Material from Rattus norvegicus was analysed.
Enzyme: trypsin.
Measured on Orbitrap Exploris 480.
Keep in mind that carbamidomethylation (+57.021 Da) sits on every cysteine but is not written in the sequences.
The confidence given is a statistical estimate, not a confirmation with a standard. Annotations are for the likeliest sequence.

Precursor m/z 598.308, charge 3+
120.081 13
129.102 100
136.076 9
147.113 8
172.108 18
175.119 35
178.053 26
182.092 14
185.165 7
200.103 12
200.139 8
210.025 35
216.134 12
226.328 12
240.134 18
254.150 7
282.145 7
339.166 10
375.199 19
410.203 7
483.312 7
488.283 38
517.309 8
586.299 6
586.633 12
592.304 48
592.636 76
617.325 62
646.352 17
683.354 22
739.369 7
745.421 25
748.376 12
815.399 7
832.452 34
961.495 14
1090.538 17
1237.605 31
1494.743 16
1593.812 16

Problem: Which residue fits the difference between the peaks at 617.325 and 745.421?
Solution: A residue mass of 128.095, that of lysine (K), matches the observed gap of 128.096.

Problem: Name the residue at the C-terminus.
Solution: Arginine, R.

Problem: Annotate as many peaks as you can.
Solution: 592.636 = prec-NH3+++; 617.325 = y5+; 592.304 = prec-H2O+++; 488.283 = y4+; 175.119 = y1+; 832.452 = y7+; 1237.605 = y10+; 745.421 = y6+; 683.354 = y11++; 375.199 = y3+; 172.108 = a2+; 1090.538 = y9+; 1593.812 = y13+; 1494.743 = y12+; 182.092 = b2-H2O+; 961.495 = y8+; 120.081 = immonium F; 216.134 = int SK; 200.103 = b2+; 739.369 = y12-NH3++; 282.145 = b3-NH3+; 815.399 = b7-NH3+; 410.203 = b4-H2O+

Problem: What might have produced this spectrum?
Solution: QAVEKFEESKELAER
Chance of being right: 99%
Other possibilities: none

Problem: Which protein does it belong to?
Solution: Endophilin-A3 (Sh3gl3, O35180), residues 185 to 199.

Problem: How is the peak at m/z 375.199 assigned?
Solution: m/z 375.199: y3+, the last 3 residues (AER), charge 1+.

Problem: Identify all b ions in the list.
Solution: b2.

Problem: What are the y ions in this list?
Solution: y1, y3, y4, y5, y6, y7, y8, y9, y10, y11, y12 and y13.